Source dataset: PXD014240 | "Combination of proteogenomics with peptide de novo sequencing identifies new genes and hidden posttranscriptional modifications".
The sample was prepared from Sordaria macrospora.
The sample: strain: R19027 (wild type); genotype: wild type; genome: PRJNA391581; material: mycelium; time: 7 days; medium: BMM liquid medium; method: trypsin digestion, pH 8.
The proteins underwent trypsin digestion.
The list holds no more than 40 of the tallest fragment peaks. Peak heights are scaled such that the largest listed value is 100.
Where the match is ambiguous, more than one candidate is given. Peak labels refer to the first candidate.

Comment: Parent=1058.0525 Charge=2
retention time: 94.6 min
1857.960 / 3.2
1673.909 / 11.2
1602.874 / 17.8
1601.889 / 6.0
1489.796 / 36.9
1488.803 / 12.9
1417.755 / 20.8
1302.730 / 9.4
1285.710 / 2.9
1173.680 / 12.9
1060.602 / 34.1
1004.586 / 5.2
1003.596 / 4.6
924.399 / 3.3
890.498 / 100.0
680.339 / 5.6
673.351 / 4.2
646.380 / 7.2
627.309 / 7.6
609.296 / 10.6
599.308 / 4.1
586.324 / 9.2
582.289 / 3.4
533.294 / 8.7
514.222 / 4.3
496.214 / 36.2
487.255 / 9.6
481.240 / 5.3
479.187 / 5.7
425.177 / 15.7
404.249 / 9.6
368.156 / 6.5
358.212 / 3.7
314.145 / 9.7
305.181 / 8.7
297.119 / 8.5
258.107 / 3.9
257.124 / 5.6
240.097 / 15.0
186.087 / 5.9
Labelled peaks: 305.181 -> y3 +SAK; 404.249 -> y4 +V; 533.294 -> y5 +E; 646.380 -> y6 +L; 890.498 -> y8 +PF; 1003.596 -> y9 +I; 1060.602 -> y10 +G; 1173.680 -> y11 +L; 1302.730 -> y12 +E; 1417.755 -> y13 +D; 1488.803 -> y14 +A; 1601.889 -> y15 +L; 1857.960 -> y18 +GQA; 258.107 -> b2 +EQ; 514.222 -> b5 +GQA; 627.309 -> b6 +L; 1285.710 -> y12-NH3; 240.097 -> b2-H2O; 297.119 -> b3-H2O; 425.177 -> b4-H2O; 496.214 -> b5-H2O; 609.296 -> b6-H2O; 680.339 -> b7-H2O; 924.399 -> b9-H2O; 186.087 -> QG internal; 257.124 -> GQA internal; 314.145 -> QGQ internal; 358.212 -> IPF internal; 487.255 -> PFLE internal; 586.324 -> PFLEV internal; 673.351 -> PFLEVS internal
Shortlist:
1) EQGQALADELGIPFLEVSAK, confident, 99%
Elemental formula: C94H151N23O32; Mass error: +0.4 ppm; Cleavages seen: 13 of 19; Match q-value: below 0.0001; Source protein: SEC4 protein (SMACR_00950, A0A8S8ZVV7); Protein positions: 136-155; Organism: Sordaria macrospora; Measured neutral mass: 2114.090 Da